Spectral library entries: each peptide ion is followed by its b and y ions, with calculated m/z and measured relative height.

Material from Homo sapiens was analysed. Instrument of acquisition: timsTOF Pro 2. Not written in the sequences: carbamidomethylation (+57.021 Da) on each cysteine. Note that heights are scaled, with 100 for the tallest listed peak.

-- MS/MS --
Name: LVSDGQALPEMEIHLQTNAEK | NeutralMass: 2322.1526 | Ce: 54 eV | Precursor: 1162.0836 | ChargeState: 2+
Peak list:
415.219 (60) <b4>
461.235 (32) <y4>
562.283 (32) <y5>
600.299 (100) <b6>
671.336 (98) <b7>
690.342 (62) <y6>
784.420 (87) <b8>
803.426 (95) <y7>
881.473 (42) <b9>
940.485 (43) <y8>
1010.515 (23) <b10>
1053.569 (60) <y9>
1141.556 (28) <b11>
1182.611 (36) <y10>
1313.652 (35) <y11>
1539.747 (96) <y13>
1633.825 (36) <b15>

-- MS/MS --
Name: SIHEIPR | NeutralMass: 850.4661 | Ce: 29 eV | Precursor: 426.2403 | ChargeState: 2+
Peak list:
272.172 (44) <y2>
338.182 (25) <b3>
385.256 (48) <y3>
467.225 (25) <b4>
514.298 (100) <y4>
580.309 (29) <b5>
651.357 (59) <y5>

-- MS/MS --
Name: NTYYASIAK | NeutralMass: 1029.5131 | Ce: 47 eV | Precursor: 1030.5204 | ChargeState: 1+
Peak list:
379.161 (62) <b3>
418.266 (81) <y4>
489.303 (56) <y5>
613.262 (100) <b5>
652.366 (69) <y6>
700.294 (75) <b6>
813.378 (93) <b7>
815.430 (71) <y7>
884.415 (95) <b8>

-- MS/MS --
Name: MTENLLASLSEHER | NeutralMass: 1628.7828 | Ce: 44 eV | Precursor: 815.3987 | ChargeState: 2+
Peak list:
362.138 (99) <b3>
441.220 (78) <y3>
476.181 (50) <b4>
589.265 (41) <b5>
657.295 (77) <y5>
702.349 (15) <b6>
770.379 (35) <y6>
857.411 (100) <y7>
928.448 (45) <y8>
973.502 (39) <b9>
1041.532 (59) <y9>
1154.616 (40) <y10>
1268.659 (60) <y11>
1397.702 (69) <y12>

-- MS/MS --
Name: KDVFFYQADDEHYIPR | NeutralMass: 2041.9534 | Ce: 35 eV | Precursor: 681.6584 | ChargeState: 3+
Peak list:
272.172 (31) <y2>
343.193 (32) <y5++>
343.198 (32) <b3>
385.256 (50) <y3>
407.714 (60) <y6++>
465.227 (42) <y7++>
490.266 (57) <b4>
522.741 (22) <y8++>
548.319 (100) <y4>
558.259 (38) <y9++>
622.289 (43) <y10++>
637.334 (24) <b5>
685.378 (19) <y5>
703.820 (46) <y11++>
748.328 (47) <b12++>
777.355 (68) <y12++>
800.398 (15) <b6>
814.421 (23) <y6>
850.889 (18) <y13++>
886.402 (46) <b14++>
928.456 (46) <b7>
929.448 (19) <y7>
1044.474 (8) <y8>
1115.512 (20) <y9>
1243.570 (13) <y10>
1406.634 (8) <y11>

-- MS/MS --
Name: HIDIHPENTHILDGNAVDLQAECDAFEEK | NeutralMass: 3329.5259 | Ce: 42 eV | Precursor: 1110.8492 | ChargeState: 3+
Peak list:
366.177 (47) <b3>
405.198 (40) <y3>
479.261 (46) <b4>
529.257 (55) <b9++>
552.266 (34) <y4>
597.786 (26) <b10++>
616.320 (33) <b5>
623.304 (28) <y5>
654.328 (46) <b11++>
710.870 (45) <b12++>
738.330 (14) <y6>
768.384 (52) <b13++>
853.916 (41) <b15++>
889.434 (43) <b16++>
898.361 (29) <y7>
938.969 (49) <b17++>
996.482 (100) <b18++>
1027.404 (38) <y8>
1053.024 (46) <b19++>
1098.441 (36) <y9>
1152.572 (28) <b21++>
1226.499 (31) <y10>
1358.114 (59) <y24++>
1426.643 (28) <y25++>
1463.675 (24) <b26++>
1540.699 (21) <y27++>
1553.679 (34) <y13>
1624.716 (13) <y14>

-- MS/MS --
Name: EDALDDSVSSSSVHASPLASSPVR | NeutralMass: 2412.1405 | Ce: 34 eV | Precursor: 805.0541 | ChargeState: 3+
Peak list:
316.114 (83) <b3>
413.743 (23) <y8++>
429.198 (12) <b4>
544.225 (72) <b5>
561.307 (53) <y11++>
610.841 (55) <y12++>
659.252 (48) <b6>
697.873 (13) <y14++>
741.389 (34) <y15++>
746.284 (48) <b7>
784.905 (64) <y16++>
826.478 (41) <y8>
834.439 (28) <y17++>
913.510 (67) <y9>
935.469 (97) <y19++>
992.982 (100) <y20++>
1049.524 (85) <y21++>
1121.606 (30) <y11>

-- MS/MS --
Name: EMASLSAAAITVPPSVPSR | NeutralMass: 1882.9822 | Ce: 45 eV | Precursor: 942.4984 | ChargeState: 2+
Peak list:
359.204 (55) <y3>
419.159 (27) <b4>
619.276 (13) <b6>
690.313 (9) <b7>
739.410 (100) <y7>
761.350 (23) <b8>
832.387 (37) <b9>
838.478 (21) <y8>
939.526 (19) <y9>
945.471 (33) <b10>
1052.610 (68) <y10>
1123.647 (33) <y11>
1194.684 (23) <y12>
1242.640 (21) <b13>
1265.721 (26) <y13>
1352.753 (22) <y14>

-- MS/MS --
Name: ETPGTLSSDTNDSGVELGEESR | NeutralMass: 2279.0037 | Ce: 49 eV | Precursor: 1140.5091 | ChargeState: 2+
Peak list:
262.151 (7) <y2>
391.194 (47) <y3>
486.219 (56) <b5>
577.258 (100) <y5>
599.304 (63) <b6>
686.336 (65) <b7>
690.342 (87) <y6>
773.368 (69) <b8>
819.384 (38) <y7>
918.453 (65) <y8>
989.442 (35) <b10>
1062.506 (96) <y10>
1177.533 (56) <y11>
1392.624 (9) <y13>
1461.634 (59) <b15>
1507.651 (88) <y14>
1681.715 (7) <y16>

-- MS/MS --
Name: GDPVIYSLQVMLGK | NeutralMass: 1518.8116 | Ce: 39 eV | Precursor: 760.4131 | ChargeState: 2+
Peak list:
270.108 (72) <b3>
369.177 (22) <b4>
448.259 (57) <y4>
482.261 (99) <b5>
547.327 (80) <y5>
645.324 (100) <b6>
675.386 (47) <y6>
732.356 (72) <b7>
788.470 (54) <y7>
845.440 (51) <b8>
875.502 (80) <y8>
973.499 (59) <b9>
1038.565 (35) <y9>
1151.649 (94) <y10>
1250.718 (24) <y11>

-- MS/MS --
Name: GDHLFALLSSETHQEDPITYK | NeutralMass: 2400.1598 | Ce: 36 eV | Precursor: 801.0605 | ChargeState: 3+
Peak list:
310.115 (14) <b3>
310.176 (18) <y2>
411.224 (39) <y3>
423.199 (95) <b4>
565.777 (43) <y9++>
570.267 (41) <b5>
616.301 (46) <y10++>
621.361 (100) <y5>
641.304 (48) <b6>
680.823 (32) <y11++>
704.846 (34) <b13++>
724.339 (28) <y12++>
736.388 (37) <y6>
754.388 (34) <b7>
767.855 (49) <y13++>
768.876 (35) <b14++>
824.397 (23) <y14++>
833.397 (14) <b15++>
865.430 (13) <y7>
867.472 (19) <b8>
880.939 (66) <y15++>
890.910 (59) <b16++>
916.457 (12) <y16++>
939.437 (23) <b17++>
954.504 (12) <b9>
989.991 (58) <y17++>
993.489 (24) <y8>
995.979 (32) <b18++>
1046.503 (27) <b19++>
1046.533 (15) <y18++>
1115.063 (23) <y19++>
1128.034 (14) <b20++>
1130.548 (14) <y9>
1170.579 (19) <b11>
1172.576 (15) <y20++>
1231.595 (12) <y10>
1271.627 (18) <b12>
1534.702 (11) <y13>

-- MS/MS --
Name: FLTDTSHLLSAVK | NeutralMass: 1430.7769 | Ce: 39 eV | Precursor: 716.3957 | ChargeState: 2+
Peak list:
246.181 (23) <y2>
261.160 (25) <b2>
362.207 (11) <b3>
404.250 (23) <y4>
477.234 (35) <b4>
517.334 (25) <y5>
630.419 (17) <y6>
767.477 (21) <y7>
802.373 (28) <b7>
854.509 (100) <y8>
915.457 (12) <b8>
955.557 (15) <y9>
1028.541 (15) <b9>
1070.584 (16) <y10>
1171.632 (21) <y11>
1186.610 (13) <b11>
1285.679 (13) <b12>